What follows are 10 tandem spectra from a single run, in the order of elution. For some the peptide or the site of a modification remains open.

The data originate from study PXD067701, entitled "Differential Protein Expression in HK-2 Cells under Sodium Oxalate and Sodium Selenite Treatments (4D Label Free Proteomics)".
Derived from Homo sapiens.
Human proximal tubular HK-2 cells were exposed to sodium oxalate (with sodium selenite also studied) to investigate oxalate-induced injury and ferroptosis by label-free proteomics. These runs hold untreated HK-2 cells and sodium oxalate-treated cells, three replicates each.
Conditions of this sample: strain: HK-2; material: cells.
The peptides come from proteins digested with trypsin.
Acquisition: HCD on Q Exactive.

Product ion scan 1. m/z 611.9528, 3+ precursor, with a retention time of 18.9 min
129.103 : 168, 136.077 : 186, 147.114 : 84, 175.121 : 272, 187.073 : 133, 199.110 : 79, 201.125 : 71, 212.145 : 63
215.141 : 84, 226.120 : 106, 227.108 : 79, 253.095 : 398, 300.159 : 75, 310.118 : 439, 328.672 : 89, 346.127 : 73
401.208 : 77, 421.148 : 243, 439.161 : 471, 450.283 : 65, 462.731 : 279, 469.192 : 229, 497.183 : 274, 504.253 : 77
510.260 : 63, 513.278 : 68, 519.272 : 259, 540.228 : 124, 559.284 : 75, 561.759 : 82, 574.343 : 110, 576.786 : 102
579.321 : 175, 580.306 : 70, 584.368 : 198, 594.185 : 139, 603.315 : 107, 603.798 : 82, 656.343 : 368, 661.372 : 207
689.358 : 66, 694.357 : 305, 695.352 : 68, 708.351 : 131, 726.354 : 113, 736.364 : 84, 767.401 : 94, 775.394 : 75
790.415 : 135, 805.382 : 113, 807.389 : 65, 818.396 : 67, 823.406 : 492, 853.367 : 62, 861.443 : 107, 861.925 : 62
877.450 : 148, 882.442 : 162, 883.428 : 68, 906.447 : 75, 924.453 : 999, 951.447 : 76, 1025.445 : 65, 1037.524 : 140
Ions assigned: {"y1": 175.121, "y5": 689.358, "y6": 818.396, "b7": 853.367, "imm. Y": 136.077}
Best match: HELQANC[Carbamidomethyl]YEEVK[Carbamyl]DR (confidence 20%) or [Carbamyl]-HELQANC[Carbamidomethyl]YEEVKDR (confidence 10%) or none of these (confidence 70%)
Measured neutral mass: 1832.837 Da

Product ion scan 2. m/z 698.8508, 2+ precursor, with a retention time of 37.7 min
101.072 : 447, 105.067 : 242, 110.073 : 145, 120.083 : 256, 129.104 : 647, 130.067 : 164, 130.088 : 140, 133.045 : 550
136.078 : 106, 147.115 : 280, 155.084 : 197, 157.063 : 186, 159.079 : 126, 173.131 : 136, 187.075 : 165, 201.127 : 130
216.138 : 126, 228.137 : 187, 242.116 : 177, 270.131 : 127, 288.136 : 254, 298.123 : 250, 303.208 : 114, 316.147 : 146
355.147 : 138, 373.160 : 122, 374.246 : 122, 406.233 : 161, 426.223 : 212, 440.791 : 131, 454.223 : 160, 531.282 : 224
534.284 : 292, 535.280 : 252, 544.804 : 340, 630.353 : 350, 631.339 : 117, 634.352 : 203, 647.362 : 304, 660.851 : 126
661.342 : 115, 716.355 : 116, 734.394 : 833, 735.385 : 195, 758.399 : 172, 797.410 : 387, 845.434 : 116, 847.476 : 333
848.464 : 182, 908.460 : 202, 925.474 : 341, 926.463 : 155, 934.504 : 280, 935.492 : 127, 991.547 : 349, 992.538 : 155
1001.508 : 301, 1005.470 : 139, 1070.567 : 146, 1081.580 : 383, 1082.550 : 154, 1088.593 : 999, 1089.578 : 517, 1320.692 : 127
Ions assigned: {"y1": 147.115, "y4": 406.233, "y5": 535.280, "y6": 634.352, "y7": 797.410, "y8": 925.474, "y10": 1081.580, "b3": 373.160, "y1-H2O": 129.104, "y1-NH3": 130.088, "y2-NH3": 201.127, "y8-NH3": 908.460, "b2-H2O": 298.123, "b3-H2O": 355.147, "b4-H2O": 454.223, "a2": 288.136, "imm. Q": 101.072, "imm. Y": 136.078}
Best match: EWGVQYVETSAK (confidence 99%)
Calculated mass: 1395.6670 Da; Cleavages seen: 8 of 11; Measured neutral mass: 1395.687 Da; Stretches of unproven order: E1-W2, T9-A11

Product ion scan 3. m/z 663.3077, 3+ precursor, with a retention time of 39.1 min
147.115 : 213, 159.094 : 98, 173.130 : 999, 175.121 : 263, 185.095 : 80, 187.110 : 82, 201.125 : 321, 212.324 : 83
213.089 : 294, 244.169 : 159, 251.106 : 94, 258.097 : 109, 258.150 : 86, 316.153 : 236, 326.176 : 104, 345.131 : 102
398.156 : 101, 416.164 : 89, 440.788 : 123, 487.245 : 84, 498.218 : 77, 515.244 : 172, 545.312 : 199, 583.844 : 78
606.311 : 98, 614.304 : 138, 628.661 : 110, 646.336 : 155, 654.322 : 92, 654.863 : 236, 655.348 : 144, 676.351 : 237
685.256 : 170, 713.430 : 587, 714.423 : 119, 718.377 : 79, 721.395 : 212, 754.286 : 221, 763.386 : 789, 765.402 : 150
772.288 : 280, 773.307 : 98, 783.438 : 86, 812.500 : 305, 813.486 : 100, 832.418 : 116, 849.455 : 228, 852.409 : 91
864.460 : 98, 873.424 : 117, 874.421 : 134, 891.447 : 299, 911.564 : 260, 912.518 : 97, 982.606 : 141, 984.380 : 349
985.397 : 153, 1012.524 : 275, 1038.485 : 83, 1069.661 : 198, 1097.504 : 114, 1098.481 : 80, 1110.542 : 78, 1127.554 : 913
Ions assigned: {"y1": 175.121, "y4": 545.312, "y5": 676.351, "y6": 763.386, "y7": 891.447, "b6": 685.256, "b7": 772.288, "b9": 984.380, "y7-H2O": 873.424, "y7-NH3": 874.421, "b7-H2O": 754.286, "internal GLS": 258.150, "internal PDL": 326.176}
Best match: C[Carbamidomethyl]C[Carbamidomethyl]HGGLSPDLQSMEQIR (confidence 99%)
Calculated mass: 1986.8710 Da; Cleavages seen: 8 of 16; Measured neutral mass: 1986.901 Da; Stretches of unproven order: C1-L6, P8-D9, E14-I16

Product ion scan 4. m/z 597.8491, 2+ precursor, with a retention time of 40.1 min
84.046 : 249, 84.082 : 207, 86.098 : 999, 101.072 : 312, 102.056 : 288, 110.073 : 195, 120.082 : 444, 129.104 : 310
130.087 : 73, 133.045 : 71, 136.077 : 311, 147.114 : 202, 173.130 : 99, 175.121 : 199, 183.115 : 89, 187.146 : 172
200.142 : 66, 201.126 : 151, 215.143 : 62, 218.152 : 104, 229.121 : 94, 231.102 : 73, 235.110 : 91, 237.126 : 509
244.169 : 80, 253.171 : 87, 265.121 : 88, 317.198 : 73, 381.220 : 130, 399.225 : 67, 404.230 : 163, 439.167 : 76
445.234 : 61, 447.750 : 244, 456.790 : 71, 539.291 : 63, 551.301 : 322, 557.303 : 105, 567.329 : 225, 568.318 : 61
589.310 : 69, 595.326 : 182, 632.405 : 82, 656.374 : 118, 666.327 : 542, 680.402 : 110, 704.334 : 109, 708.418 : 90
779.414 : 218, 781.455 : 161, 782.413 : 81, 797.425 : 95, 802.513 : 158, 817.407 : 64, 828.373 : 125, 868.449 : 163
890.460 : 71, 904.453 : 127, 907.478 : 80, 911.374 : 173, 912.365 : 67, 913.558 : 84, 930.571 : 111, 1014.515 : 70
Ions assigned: {"y1": 147.114, "y6": 632.405, "y8": 802.513, "y9": 930.571, "b2": 265.121, "y1-H2O": 129.104, "y1-NH3": 130.087, "a2": 237.126, "imm. Q-NH3": 84.046, "imm. K-NH3": 84.082, "imm. L/I": 86.098, "imm. Q": 101.072, "imm. Y": 136.077}
Best match: TYQGLTATVLK (confidence 75%) or none of these (confidence 25%)
Measured neutral mass: 1193.684 Da

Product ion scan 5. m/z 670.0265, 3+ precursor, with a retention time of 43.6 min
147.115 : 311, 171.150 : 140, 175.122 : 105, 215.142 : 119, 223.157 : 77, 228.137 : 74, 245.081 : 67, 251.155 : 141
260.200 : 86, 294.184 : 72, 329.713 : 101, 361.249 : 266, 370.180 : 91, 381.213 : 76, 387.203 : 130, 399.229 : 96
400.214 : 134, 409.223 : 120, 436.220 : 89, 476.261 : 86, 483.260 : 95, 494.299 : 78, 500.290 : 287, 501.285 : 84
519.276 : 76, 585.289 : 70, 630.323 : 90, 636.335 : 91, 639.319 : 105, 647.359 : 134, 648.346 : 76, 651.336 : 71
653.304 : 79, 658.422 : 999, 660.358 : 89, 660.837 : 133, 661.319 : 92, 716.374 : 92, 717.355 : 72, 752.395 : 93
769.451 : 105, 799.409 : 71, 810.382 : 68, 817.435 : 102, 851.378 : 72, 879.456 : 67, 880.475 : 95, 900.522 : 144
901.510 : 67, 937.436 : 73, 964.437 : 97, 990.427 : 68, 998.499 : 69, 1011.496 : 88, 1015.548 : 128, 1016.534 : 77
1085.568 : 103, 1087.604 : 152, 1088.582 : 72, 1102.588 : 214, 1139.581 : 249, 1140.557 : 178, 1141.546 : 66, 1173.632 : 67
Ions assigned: {"y1": 147.115, "y2": 260.200, "y3": 361.249, "y6": 658.422, "y6++": 329.713, "y8": 900.522, "y9": 1015.548, "y10": 1102.588, "y11": 1173.632, "b3": 387.203, "b4": 500.290, "b5": 647.359, "y7-NH3": 769.451, "y10-NH3": 1085.568, "b3-NH3": 370.180, "b4-NH3": 483.260, "b7-H2O": 817.435, "b7-H2O++": 409.223, "internal TI": 215.142, "internal PTVT": 399.229}
Best match: [Carbamyl]-KSQIFSTASDNQPTVTIK (confidence 55%) or K[Carbamyl]SQIFSTASDNQPTVTIK (confidence 35%)
Measured neutral mass: 2007.058 Da

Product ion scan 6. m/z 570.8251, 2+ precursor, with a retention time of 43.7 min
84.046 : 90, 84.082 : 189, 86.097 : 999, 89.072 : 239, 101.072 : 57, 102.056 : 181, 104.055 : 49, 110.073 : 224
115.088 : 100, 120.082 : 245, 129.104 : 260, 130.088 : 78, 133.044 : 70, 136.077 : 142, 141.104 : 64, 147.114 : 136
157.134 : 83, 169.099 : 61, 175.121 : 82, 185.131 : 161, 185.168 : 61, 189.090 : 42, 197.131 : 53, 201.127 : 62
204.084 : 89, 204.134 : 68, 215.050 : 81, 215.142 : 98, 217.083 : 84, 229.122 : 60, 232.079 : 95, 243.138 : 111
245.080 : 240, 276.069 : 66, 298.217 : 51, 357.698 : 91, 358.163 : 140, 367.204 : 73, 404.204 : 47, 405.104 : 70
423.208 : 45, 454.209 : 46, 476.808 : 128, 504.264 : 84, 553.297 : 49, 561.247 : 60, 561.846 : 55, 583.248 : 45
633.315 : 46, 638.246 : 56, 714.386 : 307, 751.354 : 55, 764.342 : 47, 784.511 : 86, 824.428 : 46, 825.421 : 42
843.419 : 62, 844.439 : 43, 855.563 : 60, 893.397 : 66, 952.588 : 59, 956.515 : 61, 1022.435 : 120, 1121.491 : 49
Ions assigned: {"y1": 175.121, "y6": 714.386, "y6++": 357.698, "y7": 843.419, "y8": 956.515, "b2": 185.131, "b3": 298.217, "y7-H2O": 825.421, "a2": 157.134, "imm. E-H2O": 84.046, "imm. L/I": 86.097, "imm. E": 102.056}
Best match: LALEPELEAR (confidence 60%) or none of these (confidence 40%)
Measured neutral mass: 1139.636 Da

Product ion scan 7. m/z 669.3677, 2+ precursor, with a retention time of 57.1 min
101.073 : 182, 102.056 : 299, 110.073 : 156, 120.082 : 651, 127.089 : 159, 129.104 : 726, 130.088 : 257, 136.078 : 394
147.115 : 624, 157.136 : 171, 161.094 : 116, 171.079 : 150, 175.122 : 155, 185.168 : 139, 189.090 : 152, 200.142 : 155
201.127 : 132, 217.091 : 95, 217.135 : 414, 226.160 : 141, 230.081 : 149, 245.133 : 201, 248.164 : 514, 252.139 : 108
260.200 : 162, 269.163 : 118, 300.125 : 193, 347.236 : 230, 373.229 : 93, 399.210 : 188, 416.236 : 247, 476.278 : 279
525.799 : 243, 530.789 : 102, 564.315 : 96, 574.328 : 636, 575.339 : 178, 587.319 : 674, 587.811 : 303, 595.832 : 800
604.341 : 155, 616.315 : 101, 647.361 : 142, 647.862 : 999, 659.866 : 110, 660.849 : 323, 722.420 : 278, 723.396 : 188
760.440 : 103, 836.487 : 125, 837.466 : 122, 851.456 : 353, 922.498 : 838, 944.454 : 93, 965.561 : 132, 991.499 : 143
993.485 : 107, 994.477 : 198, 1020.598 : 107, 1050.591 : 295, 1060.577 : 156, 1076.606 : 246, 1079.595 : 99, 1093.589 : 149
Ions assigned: {"y1": 147.115, "y2": 248.164, "y3": 347.236, "y4": 476.278, "y5": 575.339, "y6": 722.420, "y7": 851.456, "y8": 922.498, "y9": 1050.591, "y9++": 525.799, "y10++": 574.328, "b3": 416.236, "b5": 616.315, "b8": 991.499, "y1-H2O": 129.104, "y1-NH3": 130.088, "b3-NH3": 399.210, "parent-NH3++": 660.849, "imm. E": 102.056, "imm. F": 120.082}
Best match: [Carbamyl]-FPKAEFVEVTK (confidence 60%) or FPK[Carbamyl]AEFVEVTK (confidence 25%)
Measured neutral mass: 1336.721 Da

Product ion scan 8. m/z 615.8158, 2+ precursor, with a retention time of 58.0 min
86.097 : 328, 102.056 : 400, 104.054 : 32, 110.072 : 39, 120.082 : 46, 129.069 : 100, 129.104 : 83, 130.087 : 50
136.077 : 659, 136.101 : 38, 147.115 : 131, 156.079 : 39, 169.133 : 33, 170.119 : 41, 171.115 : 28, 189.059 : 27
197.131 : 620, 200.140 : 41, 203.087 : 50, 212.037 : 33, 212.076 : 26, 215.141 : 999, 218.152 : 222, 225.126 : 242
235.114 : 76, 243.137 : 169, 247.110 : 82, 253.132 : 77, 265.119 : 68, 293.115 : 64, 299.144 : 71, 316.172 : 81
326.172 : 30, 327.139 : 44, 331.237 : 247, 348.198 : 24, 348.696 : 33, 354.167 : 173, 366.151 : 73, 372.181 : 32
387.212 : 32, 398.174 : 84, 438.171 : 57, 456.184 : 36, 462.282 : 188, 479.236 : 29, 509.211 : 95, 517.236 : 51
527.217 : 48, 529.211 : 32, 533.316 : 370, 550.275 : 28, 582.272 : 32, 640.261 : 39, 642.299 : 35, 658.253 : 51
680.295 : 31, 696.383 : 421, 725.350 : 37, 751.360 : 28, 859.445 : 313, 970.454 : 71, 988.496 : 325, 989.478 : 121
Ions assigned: {"y1": 147.115, "y2": 218.152, "y3": 331.237, "y4": 462.282, "y5": 533.316, "y6": 696.383, "y6++": 348.696, "y7": 859.445, "y8": 988.496, "b2": 243.137, "b3": 372.181, "y1-H2O": 129.104, "y1-NH3": 130.087, "y2-H2O": 200.140, "b2-H2O": 225.126, "b3-H2O": 354.167, "b4-H2O": 517.236, "b5-H2O": 680.295, "a1": 102.056, "a2": 215.141, "internal AM": 203.087, "internal EY": 293.115, "internal YY-CO": 299.144, "internal AML": 316.172, "internal YY": 327.139, "internal YAM": 366.151, "internal AMLA": 387.212, "internal YYA": 398.174, "internal EYY-H2O": 438.171, "internal EYY": 456.184, "internal YAML": 479.236, "internal EYYA": 527.217, "imm. L/I": 86.097, "imm. M": 104.054, "imm. Y": 136.077}
Best match: EIEYYAMLAK (confidence 99%)
Calculated mass: 1229.6002 Da; Cleavages seen: 8 of 9; Measured neutral mass: 1229.617 Da; Stretches of unproven order: E1-I2

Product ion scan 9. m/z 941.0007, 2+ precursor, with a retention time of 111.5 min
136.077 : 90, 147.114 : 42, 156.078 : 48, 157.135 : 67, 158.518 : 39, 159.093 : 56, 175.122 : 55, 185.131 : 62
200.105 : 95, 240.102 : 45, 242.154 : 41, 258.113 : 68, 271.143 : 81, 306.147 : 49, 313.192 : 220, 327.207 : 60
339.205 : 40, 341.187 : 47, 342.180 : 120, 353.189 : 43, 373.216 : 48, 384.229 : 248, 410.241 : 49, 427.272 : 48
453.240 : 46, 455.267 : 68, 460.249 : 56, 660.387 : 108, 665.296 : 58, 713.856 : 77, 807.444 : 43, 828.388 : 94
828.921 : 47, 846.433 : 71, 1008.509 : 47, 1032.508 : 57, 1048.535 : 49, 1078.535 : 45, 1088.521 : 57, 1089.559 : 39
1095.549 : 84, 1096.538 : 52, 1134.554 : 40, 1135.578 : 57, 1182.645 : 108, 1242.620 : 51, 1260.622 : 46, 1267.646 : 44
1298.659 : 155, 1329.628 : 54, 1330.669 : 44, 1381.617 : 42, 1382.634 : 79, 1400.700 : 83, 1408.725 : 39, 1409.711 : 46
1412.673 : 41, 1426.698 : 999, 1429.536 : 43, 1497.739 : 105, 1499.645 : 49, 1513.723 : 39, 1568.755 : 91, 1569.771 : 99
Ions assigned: {"y1": 175.122, "y5": 660.387, "y6": 807.444, "y8": 1008.509, "y9": 1095.549, "y10": 1242.620, "y12": 1426.698, "y12++": 713.856, "y13": 1497.739, "y14": 1568.755, "b2": 185.131, "b3": 313.192, "b4": 384.229, "b5": 455.267, "y9-NH3": 1078.535, "y12-H2O": 1408.725, "y12-NH3": 1409.711, "a2": 157.135, "y14 isotope": 1569.771}
Best match: AIQAAPSFSNSFPQIFR (confidence 99%)
Calculated mass: 1879.9581 Da; Cleavages seen: 10 of 16; Measured neutral mass: 1879.987 Da; Stretches of unproven order: A1-I2, P6-S7, N10-S11, P13-F16

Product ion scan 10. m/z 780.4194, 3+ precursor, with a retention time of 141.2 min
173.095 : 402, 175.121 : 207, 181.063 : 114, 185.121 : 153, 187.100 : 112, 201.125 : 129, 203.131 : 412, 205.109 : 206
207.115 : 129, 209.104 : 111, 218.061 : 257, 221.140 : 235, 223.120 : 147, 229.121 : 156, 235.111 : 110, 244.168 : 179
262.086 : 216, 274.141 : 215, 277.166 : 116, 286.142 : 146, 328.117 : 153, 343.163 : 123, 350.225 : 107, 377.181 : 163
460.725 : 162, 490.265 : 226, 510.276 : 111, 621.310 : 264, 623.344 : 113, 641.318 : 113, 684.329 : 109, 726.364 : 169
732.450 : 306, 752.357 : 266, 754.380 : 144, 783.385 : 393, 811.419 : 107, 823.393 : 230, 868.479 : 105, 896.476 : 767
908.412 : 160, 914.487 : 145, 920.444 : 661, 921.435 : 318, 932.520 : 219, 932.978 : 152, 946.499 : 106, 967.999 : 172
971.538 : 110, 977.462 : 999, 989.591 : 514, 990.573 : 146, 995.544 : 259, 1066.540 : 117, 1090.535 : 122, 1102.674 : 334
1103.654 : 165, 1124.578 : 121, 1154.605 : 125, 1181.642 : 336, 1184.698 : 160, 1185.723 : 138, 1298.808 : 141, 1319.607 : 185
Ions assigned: {"y9": 914.487, "b3": 350.225, "b6": 726.364, "b7": 783.385, "b8": 896.476, "b9": 995.544, "b10": 1124.578, "b18++": 967.999, "y2-H2O": 173.095, "y3-H2O": 274.141, "b20-NH3++": 1066.540, "a8": 868.479, "internal VEG": 286.142}
Best match: VIHDNFGIVEGLMTTVHAITAT (confidence 90%)
Calculated mass: 2338.1991 Da; Cleavages seen: 8 of 21; Measured neutral mass: 2338.236 Da; Stretches of unproven order: V1-H3, D4-F6, G11-M13, T14-A18, I19-T22